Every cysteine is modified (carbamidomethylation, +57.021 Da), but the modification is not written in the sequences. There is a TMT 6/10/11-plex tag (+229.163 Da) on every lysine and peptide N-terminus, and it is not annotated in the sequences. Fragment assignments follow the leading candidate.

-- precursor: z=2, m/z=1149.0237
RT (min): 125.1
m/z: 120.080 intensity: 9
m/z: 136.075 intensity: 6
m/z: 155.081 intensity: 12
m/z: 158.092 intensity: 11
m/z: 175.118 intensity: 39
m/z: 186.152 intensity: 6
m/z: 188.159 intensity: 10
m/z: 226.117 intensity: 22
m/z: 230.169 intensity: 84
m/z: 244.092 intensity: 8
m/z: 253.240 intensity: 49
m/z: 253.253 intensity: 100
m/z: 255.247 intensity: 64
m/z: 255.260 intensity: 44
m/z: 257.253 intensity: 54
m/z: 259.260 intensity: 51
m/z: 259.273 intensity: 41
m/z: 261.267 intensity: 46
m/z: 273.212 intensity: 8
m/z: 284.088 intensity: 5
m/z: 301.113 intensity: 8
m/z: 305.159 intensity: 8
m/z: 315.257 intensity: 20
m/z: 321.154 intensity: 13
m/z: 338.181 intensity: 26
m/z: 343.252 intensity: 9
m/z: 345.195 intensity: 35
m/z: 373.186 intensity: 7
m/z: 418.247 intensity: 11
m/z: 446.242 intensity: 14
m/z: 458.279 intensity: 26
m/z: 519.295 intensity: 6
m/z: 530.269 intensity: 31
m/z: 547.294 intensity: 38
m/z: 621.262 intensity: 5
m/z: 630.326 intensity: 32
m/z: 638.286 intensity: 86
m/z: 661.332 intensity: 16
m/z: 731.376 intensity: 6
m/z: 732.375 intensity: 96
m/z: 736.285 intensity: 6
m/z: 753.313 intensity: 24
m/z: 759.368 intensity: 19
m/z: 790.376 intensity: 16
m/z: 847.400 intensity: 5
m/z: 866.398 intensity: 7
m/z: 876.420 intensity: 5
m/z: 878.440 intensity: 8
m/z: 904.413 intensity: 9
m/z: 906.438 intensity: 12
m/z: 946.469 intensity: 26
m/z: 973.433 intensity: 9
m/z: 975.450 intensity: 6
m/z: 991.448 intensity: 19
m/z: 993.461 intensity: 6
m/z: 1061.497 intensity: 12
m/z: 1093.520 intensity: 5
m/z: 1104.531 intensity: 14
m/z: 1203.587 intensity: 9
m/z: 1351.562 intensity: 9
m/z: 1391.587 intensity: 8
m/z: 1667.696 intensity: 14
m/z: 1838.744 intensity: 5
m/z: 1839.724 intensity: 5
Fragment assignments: 120.08 immonium F, 158.09 y(1)-NH3, 175.12 y(1), 226.12 internal-PGA, 230.17 intact tag, 301.11 internal-DGQ, 305.16 y(2)-NH3, 315.26 a(1), 343.25 b(1), 373.19 internal-PGAF, 458.28 b(2), 530.27 y(5)-NH3, 547.29 y(5), 630.33 b(4), 731.38 a(5), 732.38 y(7), 759.37 b(5), 847.40 y(8), 878.44 a(6), 906.44 b(6), 946.47 y(9), 975.45 b(7)-H2O, 993.46 b(7), 1061.50 y(10)
Best match: IDGDEFSNEDVDGQPGAFR (0.99)
PTMs: only the fixed ones | Chemical formula: C95[13C]4H146N25[15N]O37 | Monoisotopic mass: 2296.0447 Da | Matched intensity: 38% | Bond coverage: 12 of 18 | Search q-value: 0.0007 | From protein: Large ribosomal subunit protein uL18 (MGAL_10B016514, A0A8B6GGN9) | Location: 125-143 | Measured neutral mass: 2296.033 Da | Residues the ladder does not order: G3-D4, N8-E9, G13-Q14, P15-F18

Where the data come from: Source species: Mytilus galloprovincialis. Recorded for this sample: material: oocytes; multiplexed conditions: seawater control, DMSO 1.5 M, ethylene glycol 1.5 M, each cryoprotectant with flash freezing or monitored slow freezing; fraction: 1. The digest was prepared with trypsin. Measurements were performed with LTQ Orbitrap Elite as the instrument.